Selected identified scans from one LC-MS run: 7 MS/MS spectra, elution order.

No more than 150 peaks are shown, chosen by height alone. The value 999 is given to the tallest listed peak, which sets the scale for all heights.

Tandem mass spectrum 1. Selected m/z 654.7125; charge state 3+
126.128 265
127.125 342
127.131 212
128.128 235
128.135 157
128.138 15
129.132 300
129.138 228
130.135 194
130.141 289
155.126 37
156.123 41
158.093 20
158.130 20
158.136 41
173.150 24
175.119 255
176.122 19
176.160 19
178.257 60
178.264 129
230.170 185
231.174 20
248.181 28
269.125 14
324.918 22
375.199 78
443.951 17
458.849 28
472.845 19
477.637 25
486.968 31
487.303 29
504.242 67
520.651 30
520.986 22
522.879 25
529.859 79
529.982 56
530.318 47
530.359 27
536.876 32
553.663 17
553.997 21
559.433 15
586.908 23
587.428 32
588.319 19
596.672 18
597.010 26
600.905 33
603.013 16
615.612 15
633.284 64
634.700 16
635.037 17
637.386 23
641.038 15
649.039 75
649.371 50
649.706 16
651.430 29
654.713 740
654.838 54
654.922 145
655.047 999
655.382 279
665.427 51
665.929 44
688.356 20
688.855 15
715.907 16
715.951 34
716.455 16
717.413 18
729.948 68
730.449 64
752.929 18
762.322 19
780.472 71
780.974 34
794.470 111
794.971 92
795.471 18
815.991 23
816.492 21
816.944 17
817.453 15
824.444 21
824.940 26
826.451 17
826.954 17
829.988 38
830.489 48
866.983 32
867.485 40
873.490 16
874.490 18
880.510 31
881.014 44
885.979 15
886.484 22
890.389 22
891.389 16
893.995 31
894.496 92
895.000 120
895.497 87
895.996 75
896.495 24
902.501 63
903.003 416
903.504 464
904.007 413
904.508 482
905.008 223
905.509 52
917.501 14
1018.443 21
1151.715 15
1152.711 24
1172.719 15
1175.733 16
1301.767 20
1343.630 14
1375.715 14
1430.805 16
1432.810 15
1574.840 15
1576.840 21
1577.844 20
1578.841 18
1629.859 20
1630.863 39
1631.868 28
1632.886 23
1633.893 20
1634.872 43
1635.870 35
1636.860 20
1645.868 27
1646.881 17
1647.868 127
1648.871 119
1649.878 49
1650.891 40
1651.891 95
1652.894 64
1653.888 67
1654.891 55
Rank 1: [TMT6plex]-K[TMT6plex]K[TMT6plex]QQEEEAER
P(correct): 99%
Explained peaks:
* 126.13 = reporter
* 127.13 = reporter
* 127.13 = reporter
* 128.13 = reporter
* 128.14 = reporter
* 128.14 = reporter
* 129.13 = reporter
* 129.14 = reporter
* 130.14 = reporter
* 130.14 = reporter
* 158.09 = y1-NH3
* 175.12 = y1
* 176.12 = y1 isotope
* 230.17 = cleaved tag
* 231.17 = cleaved tag isotope
* 375.20 = y3
* 472.85 = b2^2
* 504.24 = y4
* 536.88 = b3^2
* 559.43 = a1
* 587.43 = b1
* 600.91 = b4^2
* 633.28 = y5
* 649.04 = precursor-NH3^3
* 649.37 = precursor-NH3^3 isotope
* 649.71 = precursor-NH3^3 2nd isotope
* 654.71 = precursor^3
* 655.05 = precursor^3 isotope
* 655.38 = precursor^3 2nd isotope
* 665.43 = b5^2
* 665.93 = b5^2 isotope
* 688.36 = y9^2
* 688.86 = y9^2 isotope
* 729.95 = b6^2
* 730.45 = b6^2 isotope
* 762.32 = y6
* 794.47 = b7^2
* 794.97 = b7^2 isotope
* 795.47 = b7^2 2nd isotope
* 829.99 = b8^2
* 830.49 = b8^2 isotope
* 890.39 = y7
* 891.39 = y7 isotope
* 1018.44 = y8

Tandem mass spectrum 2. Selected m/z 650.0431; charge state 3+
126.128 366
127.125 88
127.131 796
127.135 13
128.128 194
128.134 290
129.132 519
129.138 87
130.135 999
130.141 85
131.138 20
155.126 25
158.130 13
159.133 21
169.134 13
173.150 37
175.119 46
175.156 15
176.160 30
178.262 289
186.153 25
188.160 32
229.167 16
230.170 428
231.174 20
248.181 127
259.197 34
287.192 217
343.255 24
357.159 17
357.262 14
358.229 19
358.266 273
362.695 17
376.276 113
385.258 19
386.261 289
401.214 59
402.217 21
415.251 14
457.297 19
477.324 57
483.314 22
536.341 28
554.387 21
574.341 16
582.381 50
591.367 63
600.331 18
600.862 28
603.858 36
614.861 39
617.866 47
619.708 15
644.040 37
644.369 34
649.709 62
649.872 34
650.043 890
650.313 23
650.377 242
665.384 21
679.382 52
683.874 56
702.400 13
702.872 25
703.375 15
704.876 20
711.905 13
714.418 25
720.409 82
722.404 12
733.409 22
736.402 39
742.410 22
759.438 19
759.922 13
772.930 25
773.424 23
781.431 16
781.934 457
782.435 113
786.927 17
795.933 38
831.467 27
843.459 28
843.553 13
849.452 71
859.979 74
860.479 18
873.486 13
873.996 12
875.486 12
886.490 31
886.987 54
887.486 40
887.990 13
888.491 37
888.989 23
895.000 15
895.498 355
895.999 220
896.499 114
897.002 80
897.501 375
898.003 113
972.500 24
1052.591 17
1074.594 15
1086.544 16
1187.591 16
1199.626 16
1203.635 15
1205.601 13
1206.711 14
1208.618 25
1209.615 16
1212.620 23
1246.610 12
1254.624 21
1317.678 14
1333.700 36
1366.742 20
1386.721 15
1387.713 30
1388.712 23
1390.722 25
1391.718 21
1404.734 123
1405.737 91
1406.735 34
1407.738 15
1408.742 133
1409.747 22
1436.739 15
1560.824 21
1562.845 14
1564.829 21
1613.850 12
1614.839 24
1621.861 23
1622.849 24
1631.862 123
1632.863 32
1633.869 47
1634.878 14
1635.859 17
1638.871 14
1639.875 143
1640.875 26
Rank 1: [TMT6plex]-GVPVC[Carbamidomethyl]K[TMT6plex]EENTK[TMT6plex]
P(correct): 99%
Explained peaks:
* 126.13 = reporter
* 127.13 = reporter
* 127.13 = reporter
* 127.14 = reporter
* 128.13 = reporter
* 128.13 = reporter
* 129.13 = reporter
* 129.14 = reporter
* 130.14 = reporter
* 130.14 = reporter
* 131.14 = reporter
* 230.17 = cleaved tag
* 231.17 = cleaved tag isotope
* 259.20 = a1
* 287.19 = b1
* 357.16 = int PVC[Carbamidomethyl]
* 358.27 = a2
* 376.28 = y1
* 386.26 = b2
* 477.32 = y2
* 483.31 = b3
* 554.39 = a4
* 574.34 = y3-NH3
* 582.38 = b4
* 591.37 = y3
* 603.86 = y6^2
* 614.86 = b7^2
* 644.04 = precursor-H2O^3
* 644.37 = precursor-H2O^3 isotope
* 650.04 = precursor^3
* 650.38 = precursor^3 isotope
* 679.38 = b8^2
* 683.87 = y7^2
* 702.40 = y4-H2O
* 714.42 = a5
* 720.41 = y4
* 733.41 = y8^2
* 736.40 = b9^2
* 742.41 = b5
* 772.93 = y9-H2O^2
* 781.93 = y9^2
* 782.44 = y9^2 isotope
* 786.93 = b10^2
* 831.47 = y10^2
* 843.46 = int PVC[Carbamidomethyl]K[TMT6plex]E
* 849.45 = y5
* 972.50 = int PVC[Carbamidomethyl]K[TMT6plex]EE
* 1206.71 = y6
* 1366.74 = y7

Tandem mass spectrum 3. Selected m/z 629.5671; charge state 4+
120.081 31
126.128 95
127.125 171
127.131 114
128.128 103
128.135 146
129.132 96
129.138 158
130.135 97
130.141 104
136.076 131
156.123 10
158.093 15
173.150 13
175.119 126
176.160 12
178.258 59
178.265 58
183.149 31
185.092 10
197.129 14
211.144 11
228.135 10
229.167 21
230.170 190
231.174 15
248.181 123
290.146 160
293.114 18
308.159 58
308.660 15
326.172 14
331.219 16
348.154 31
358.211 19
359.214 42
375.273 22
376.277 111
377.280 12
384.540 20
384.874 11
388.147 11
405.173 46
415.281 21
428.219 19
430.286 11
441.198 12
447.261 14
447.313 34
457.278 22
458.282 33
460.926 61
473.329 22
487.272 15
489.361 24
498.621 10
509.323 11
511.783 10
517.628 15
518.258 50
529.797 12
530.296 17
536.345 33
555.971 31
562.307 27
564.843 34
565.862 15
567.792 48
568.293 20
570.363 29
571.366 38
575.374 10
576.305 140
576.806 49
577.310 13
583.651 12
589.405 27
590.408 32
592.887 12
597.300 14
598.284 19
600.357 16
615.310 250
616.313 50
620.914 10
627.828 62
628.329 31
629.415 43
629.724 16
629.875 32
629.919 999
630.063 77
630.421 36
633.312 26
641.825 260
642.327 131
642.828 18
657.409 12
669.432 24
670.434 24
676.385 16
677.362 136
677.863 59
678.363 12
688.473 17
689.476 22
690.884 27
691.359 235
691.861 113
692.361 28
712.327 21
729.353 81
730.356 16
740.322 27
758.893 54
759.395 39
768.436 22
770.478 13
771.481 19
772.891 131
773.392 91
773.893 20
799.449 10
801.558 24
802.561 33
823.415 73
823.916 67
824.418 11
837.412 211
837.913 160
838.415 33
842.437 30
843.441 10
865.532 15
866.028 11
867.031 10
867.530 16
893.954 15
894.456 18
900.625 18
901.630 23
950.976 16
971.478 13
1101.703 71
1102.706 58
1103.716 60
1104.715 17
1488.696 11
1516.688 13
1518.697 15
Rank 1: [TMT6plex]-EGAIHREEMVYELNPLDDR
P(correct): 99%
Explained peaks:
* 126.13 = reporter
* 127.13 = reporter
* 127.13 = reporter
* 128.13 = reporter
* 128.14 = reporter
* 129.13 = reporter
* 129.14 = reporter
* 130.14 = reporter
* 130.14 = reporter
* 136.08 = Y immonium
* 158.09 = y1-NH3
* 175.12 = y1
* 183.15 = int PL-CO
* 211.14 = int PL
* 228.14 = int LN
* 230.17 = cleaved tag
* 231.17 = cleaved tag isotope
* 290.15 = y2
* 293.11 = int YE
* 308.16 = y5^2
* 308.66 = y5^2 isotope
* 326.17 = int PLD
* 331.22 = a1
* 359.21 = b1
* 384.54 = b8^3
* 384.87 = b8^3 isotope
* 388.15 = y3-NH3
* 405.17 = y3
* 428.22 = b9^3
* 441.20 = int PLDD
* 447.26 = b6^2
* 487.27 = b3
* 511.78 = b7^2
* 518.26 = y4
* 567.79 = b8-NH3^2
* 568.29 = b8-NH3^2 isotope
* 576.31 = b8^2
* 576.81 = b8^2 isotope
* 577.31 = b8^2 2nd isotope
* 597.30 = y5-H2O
* 598.28 = y5-NH3
* 600.36 = b4
* 615.31 = y5
* 616.31 = y5 isotope
* 633.31 = b9-NH3^2
* 641.83 = b9^2
* 642.33 = b9^2 isotope
* 642.83 = b9^2 2nd isotope
* 691.36 = b10^2
* 691.86 = b10^2 isotope
* 692.36 = b10^2 2nd isotope
* 712.33 = y6-NH3
* 729.35 = y6
* 730.36 = y6 isotope
* 772.89 = b11^2
* 773.39 = b11^2 isotope
* 773.89 = b11^2 2nd isotope
* 837.41 = b12^2
* 837.91 = b12^2 isotope
* 838.42 = b12^2 2nd isotope
* 842.44 = y7
* 843.44 = y7 isotope
* 893.95 = b13^2
* 894.46 = b13^2 isotope
* 950.98 = b14^2
* 971.48 = y8
Probably mixed in: [TMT6plex]-EVLVTIK[TMT6plex] (2+), giving y1 376.28, b2 458.28, y2 489.36, b3 571.37, y3 590.41, b4 670.43, y4 689.48, b5 771.48, y5 802.56, y6 901.63

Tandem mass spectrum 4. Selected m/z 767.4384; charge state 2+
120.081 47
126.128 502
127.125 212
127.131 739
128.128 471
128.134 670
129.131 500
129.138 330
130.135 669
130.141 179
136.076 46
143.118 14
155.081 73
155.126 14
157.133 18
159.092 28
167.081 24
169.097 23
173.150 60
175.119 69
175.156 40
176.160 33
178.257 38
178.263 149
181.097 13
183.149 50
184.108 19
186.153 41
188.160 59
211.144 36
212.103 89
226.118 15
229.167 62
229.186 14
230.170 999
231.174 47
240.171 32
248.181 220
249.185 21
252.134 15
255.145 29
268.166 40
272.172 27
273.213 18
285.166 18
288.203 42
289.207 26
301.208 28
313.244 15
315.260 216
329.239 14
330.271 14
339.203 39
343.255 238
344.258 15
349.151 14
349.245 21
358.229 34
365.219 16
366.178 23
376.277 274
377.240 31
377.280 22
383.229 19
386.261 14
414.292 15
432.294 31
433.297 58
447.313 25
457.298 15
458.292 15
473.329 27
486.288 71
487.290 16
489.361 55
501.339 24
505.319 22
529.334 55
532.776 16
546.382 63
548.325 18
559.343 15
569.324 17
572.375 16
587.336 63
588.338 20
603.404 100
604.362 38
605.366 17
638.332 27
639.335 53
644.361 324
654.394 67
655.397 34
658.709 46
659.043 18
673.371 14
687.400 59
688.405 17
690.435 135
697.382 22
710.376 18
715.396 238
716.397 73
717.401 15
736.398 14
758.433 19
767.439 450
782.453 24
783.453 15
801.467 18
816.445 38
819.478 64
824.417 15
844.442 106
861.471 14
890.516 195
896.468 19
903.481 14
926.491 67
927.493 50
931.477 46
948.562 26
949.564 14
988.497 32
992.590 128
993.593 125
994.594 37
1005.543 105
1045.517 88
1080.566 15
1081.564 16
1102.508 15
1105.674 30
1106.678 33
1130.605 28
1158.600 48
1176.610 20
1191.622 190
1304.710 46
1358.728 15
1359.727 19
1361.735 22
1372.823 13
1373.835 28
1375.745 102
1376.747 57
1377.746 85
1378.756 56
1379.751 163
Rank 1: [TMT6plex]-IWDAESGGLK[TMT6plex]
P(correct): 99%
Explained peaks:
* 126.13 = reporter
* 127.13 = reporter
* 127.13 = reporter
* 128.13 = reporter
* 128.13 = reporter
* 129.13 = reporter
* 129.14 = reporter
* 130.14 = reporter
* 130.14 = reporter
* 159.09 = W immonium
* 230.17 = cleaved tag
* 231.17 = cleaved tag isotope
* 315.26 = a1
* 343.26 = b1
* 344.26 = b1 isotope
* 376.28 = y1
* 377.28 = y1 isotope
* 489.36 = y2
* 501.34 = a2
* 529.33 = b2
* 546.38 = y3
* 603.40 = y4
* 644.36 = b3
* 687.40 = a4
* 688.41 = a4 isotope
* 690.44 = y5
* 697.38 = b4-H2O
* 715.40 = b4
* 716.40 = b4 isotope
* 717.40 = b4 2nd isotope
* 758.43 = precursor-H2O^2
* 767.44 = precursor^2
* 801.47 = y6-H2O
* 816.45 = a5
* 819.48 = y6
* 844.44 = b5
* 890.52 = y7
* 903.48 = a6
* 931.48 = b6
* 988.50 = b7
* 1005.54 = y8
* 1045.52 = b8
* 1130.61 = a9
* 1158.60 = b9
* 1191.62 = y9

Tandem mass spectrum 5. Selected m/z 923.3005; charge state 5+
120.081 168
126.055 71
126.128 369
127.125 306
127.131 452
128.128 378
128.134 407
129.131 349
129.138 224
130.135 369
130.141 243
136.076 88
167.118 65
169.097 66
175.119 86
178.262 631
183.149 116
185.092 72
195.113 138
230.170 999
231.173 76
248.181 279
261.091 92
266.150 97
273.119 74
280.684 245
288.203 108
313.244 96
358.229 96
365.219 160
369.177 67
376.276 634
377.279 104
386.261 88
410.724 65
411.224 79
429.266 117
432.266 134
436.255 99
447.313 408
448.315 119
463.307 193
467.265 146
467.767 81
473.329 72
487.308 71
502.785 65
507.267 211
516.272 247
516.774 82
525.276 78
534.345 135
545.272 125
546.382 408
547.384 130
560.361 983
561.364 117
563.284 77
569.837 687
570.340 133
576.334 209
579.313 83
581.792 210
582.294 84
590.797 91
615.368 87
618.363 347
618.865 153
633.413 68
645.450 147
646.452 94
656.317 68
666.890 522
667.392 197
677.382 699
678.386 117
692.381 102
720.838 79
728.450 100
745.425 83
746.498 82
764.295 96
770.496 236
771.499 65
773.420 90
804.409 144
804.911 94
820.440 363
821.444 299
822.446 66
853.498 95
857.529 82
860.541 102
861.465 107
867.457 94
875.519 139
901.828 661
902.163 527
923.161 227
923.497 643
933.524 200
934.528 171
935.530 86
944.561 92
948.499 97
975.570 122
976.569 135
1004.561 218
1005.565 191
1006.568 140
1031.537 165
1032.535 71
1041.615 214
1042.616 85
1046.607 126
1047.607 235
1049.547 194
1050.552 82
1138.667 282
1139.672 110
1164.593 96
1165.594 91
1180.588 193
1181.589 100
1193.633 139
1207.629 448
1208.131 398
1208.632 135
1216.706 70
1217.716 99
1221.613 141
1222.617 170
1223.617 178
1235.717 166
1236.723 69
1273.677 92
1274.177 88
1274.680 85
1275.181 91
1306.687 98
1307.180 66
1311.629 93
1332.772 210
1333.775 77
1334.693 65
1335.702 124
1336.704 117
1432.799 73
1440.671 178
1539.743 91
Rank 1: [TMT6plex]-QAFTPSSTMMEVFLQEK[TMT6plex]PPAVATSTAAPPPPSSPLPSK[TMT6plex]
P(correct): 99%
Explained peaks:
* 120.08 = F immonium
* 126.13 = reporter
* 127.13 = reporter
* 127.13 = reporter
* 128.13 = reporter
* 128.13 = reporter
* 129.13 = reporter
* 129.14 = reporter
* 130.14 = reporter
* 130.14 = reporter
* 167.12 = int PP-CO
* 169.10 = int PA
* 185.09 = int PS
* 195.11 = int PP
* 230.17 = cleaved tag
* 231.17 = cleaved tag isotope
* 261.09 = int ME
* 266.15 = int PPA
* 280.68 = y3^2
* 358.23 = b1
* 365.22 = int PPAV
* 369.18 = int PPSS
* 376.28 = y1
* 377.28 = y1 isotope
* 429.27 = b2
* 436.26 = int PPAVA
* 463.31 = y2
* 487.31 = int EK[TMT6plex]
* 560.36 = y3
* 561.36 = y3 isotope
* 563.28 = int PPPPSS
* 569.84 = y9^2
* 570.34 = y9^2 isotope
* 576.33 = b3
* 579.31 = int PPSSPL
* 615.37 = int QEK[TMT6plex]
* 618.36 = y10^2
* 618.87 = y10^2 isotope
* 666.89 = y11^2
* 667.39 = y11^2 isotope
* 677.38 = b4
* 678.39 = b4 isotope
* 728.45 = int LQEK[TMT6plex]
* 770.50 = y5
* 771.50 = y5 isotope
* 857.53 = y6
* 861.47 = b6
* 944.56 = y7
* 948.50 = b7
* 1031.54 = b8-H2O
* 1032.54 = b8-H2O isotope
* 1041.62 = y8
* 1042.62 = y8 isotope
* 1049.55 = b8
* 1050.55 = b8 isotope
* 1138.67 = y9
* 1139.67 = y9 isotope
* 1180.59 = b9
* 1181.59 = b9 isotope
* 1207.63 = b17^2
* 1208.13 = b17^2 isotope
* 1208.63 = b17^2 2nd isotope
* 1217.72 = y10-H2O
* 1235.72 = y10
* 1236.72 = y10 isotope
* 1311.63 = b10
* 1332.77 = y11
* 1333.78 = y11 isotope
* 1440.67 = b11
* 1539.74 = b12
Probably mixed in: [TMT6plex]-TTPYQIAC[Carbamidomethyl]GISQGLADNTVVAK[TMT6plex] (3+), giving b2 432.27, y2 447.31, y3 546.38, y4 645.45, b4 692.38, y5 746.50, b5 820.44, y6 860.54, b6 933.52, y7 975.57, b7 1004.56, y8 1046.61, b8 1164.59, y10 1216.71, b9 1221.61, b10 1334.69

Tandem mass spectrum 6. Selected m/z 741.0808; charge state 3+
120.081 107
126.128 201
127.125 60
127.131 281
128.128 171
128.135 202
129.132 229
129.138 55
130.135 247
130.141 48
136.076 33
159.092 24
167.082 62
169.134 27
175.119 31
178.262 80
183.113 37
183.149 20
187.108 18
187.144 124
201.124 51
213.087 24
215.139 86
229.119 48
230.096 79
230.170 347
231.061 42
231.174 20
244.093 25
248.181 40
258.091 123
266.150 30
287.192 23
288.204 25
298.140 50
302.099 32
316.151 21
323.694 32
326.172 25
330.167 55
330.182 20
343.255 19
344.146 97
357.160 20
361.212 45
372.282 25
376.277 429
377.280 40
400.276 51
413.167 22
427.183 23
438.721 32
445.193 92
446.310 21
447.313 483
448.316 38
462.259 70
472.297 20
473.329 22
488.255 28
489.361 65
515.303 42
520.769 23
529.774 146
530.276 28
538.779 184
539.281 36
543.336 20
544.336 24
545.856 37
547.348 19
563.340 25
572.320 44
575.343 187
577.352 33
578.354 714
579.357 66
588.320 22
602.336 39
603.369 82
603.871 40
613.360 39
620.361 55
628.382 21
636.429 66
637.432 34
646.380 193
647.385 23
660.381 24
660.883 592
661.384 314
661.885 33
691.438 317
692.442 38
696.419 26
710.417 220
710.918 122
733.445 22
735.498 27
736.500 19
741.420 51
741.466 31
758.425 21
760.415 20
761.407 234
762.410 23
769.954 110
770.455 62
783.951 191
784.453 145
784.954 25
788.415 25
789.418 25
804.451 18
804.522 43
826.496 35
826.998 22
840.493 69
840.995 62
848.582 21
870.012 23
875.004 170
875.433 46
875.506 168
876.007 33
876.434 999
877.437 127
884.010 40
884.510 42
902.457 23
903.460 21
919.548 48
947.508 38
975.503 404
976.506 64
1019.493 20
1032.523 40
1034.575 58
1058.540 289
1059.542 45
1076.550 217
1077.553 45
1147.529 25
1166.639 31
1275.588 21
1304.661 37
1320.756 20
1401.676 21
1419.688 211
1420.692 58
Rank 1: [TMT6plex]-GLDSWNEDQVLVFLK[TMT6plex]
P(correct): 90%
Explained peaks:
* 120.08 = F immonium
* 126.13 = reporter
* 127.13 = reporter
* 127.13 = reporter
* 128.13 = reporter
* 128.14 = reporter
* 129.13 = reporter
* 129.14 = reporter
* 130.14 = reporter
* 130.14 = reporter
* 159.09 = W immonium
* 230.17 = cleaved tag
* 231.17 = cleaved tag isotope
* 287.19 = b1
* 372.28 = a2
* 376.28 = y1
* 377.28 = y1 isotope
* 400.28 = b2
* 489.36 = y2
* 515.30 = b3
* 602.34 = b4
* 636.43 = y3
* 637.43 = y3 isotope
* 735.50 = y4
* 736.50 = y4 isotope
* 760.42 = a5
* 788.42 = b5
* 789.42 = b5 isotope
* 848.58 = y5
* 902.46 = b6
* 903.46 = b6 isotope
Probably mixed in: [TMT6plex]-MTLADDVTLDDLIMAK[TMT6plex] (3+), giving y2 447.31, b2 462.26, b3 575.34, y3 578.35, b4 646.38, y4 691.44, b5 761.41, y5 804.52, b6 876.43, y6 919.55, b7 975.50, y7 1034.58, b8 1076.55, b10 1304.66, b11 1419.69

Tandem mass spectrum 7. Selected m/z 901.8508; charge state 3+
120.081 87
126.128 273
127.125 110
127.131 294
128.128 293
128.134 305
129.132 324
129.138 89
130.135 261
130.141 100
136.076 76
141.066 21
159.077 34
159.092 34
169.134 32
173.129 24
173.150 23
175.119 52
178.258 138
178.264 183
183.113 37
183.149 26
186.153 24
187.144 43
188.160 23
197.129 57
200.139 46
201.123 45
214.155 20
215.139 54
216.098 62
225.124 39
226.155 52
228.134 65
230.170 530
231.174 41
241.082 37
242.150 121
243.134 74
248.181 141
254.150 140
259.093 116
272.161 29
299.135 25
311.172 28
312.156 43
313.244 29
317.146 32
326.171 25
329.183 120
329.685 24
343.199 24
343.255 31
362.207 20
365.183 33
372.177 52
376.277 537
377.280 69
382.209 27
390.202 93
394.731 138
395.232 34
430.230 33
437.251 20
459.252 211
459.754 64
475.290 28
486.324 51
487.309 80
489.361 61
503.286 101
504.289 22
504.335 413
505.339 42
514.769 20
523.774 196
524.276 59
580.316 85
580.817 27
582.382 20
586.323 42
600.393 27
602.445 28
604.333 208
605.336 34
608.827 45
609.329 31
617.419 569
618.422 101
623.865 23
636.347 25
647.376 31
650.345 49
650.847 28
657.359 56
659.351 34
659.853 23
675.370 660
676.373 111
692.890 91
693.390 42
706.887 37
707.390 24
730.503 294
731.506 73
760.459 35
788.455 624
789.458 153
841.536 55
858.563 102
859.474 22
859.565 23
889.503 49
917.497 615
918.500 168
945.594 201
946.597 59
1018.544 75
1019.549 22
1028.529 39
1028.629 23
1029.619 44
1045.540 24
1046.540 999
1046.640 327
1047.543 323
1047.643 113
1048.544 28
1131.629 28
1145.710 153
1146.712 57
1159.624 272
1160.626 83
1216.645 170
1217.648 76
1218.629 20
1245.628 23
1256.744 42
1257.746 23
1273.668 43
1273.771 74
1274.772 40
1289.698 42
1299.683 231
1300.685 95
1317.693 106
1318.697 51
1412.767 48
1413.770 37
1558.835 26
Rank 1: [TMT6plex]-C[Carbamidomethyl]LTALEELGTLQVTSQILQK[TMT6plex]
P(correct): 99%
Explained peaks:
* 126.13 = reporter
* 127.13 = reporter
* 127.13 = reporter
* 128.13 = reporter
* 128.13 = reporter
* 129.13 = reporter
* 129.14 = reporter
* 130.14 = reporter
* 130.14 = reporter
* 141.07 = int GT-H2O
* 159.08 = int GT
* 173.13 = int VT-CO
* 183.11 = int VT-H2O
* 187.14 = int LT-CO
* 197.13 = int LT-H2O
* 200.14 = int QV-CO
* 201.12 = int VT
* 214.16 = int LQ-CO
* 215.14 = int LT
* 216.10 = int SQ
* 225.12 = int LE-H2O
* 228.13 = int QV
* 230.17 = cleaved tag
* 231.17 = cleaved tag isotope
* 241.08 = int EE-H2O
* 242.15 = int LQ
* 243.13 = int LE
* 254.15 = int LGT-H2O
* 259.09 = int EE
* 272.16 = int LGT
* 299.14 = int TSQ-H2O
* 311.17 = int QVT-H2O
* 317.15 = int TSQ
* 329.18 = int QVT
* 343.20 = int TLQ
* 362.21 = a1
* 372.18 = int LEE
* 376.28 = y1
* 377.28 = y1 isotope
* 390.20 = b1
* 430.23 = int TSQI
* 475.29 = a2
* 486.32 = y2-H2O
* 487.31 = y2-NH3
* 503.29 = b2
* 504.29 = b2 isotope
* 504.34 = y2
* 505.34 = y2 isotope
* 586.32 = b3-H2O
* 600.39 = y3-NH3
* 604.33 = b3
* 605.34 = b3 isotope
* 617.42 = y3
* 618.42 = y3 isotope
* 647.38 = a4
* 657.36 = b4-H2O
* 675.37 = b4
* 676.37 = b4 isotope
* 730.50 = y4
* 731.51 = y4 isotope
* 760.46 = a5
* 788.46 = b5
* 789.46 = b5 isotope
* 841.54 = y5-NH3
* 858.56 = y5
* 859.57 = y5 isotope
* 889.50 = a6
* 917.50 = b6
* 918.50 = b6 isotope
* 945.59 = y6
* 946.60 = y6 isotope
* 1018.54 = a7
* 1019.55 = a7 isotope
* 1028.53 = b7-H2O
* 1028.63 = y7-H2O
* 1029.62 = y7-NH3
* 1046.54 = b7
* 1046.64 = y7
* 1047.54 = b7 isotope
* 1047.64 = y7 isotope
* 1048.54 = b7 2nd isotope
* 1131.63 = a8
* 1145.71 = y8
* 1146.71 = y8 isotope
* 1159.62 = b8
* 1160.63 = b8 isotope
* 1216.65 = b9
* 1217.65 = b9 isotope
* 1256.74 = y9-NH3
* 1257.75 = y9-NH3 isotope
* 1273.77 = y9
* 1274.77 = y9 isotope
* 1289.70 = a10
* 1299.68 = b10-H2O
* 1300.69 = b10-H2O isotope
* 1317.69 = b10
* 1318.70 = b10 isotope
* 1412.77 = b11-H2O
* 1413.77 = b11-H2O isotope
* 1558.84 = b12

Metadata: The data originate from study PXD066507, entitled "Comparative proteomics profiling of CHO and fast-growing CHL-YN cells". Organism: Cricetulus griseus. Conditions of this sample: tmt channels: CHO-K1-IgG cells, CHL-YN-IgG cells, lung tissue (triplicates); fraction: 12. Protease: trypsin. Acquisition details: instrument Orbitrap Fusion Lumos, fragmentation HCD.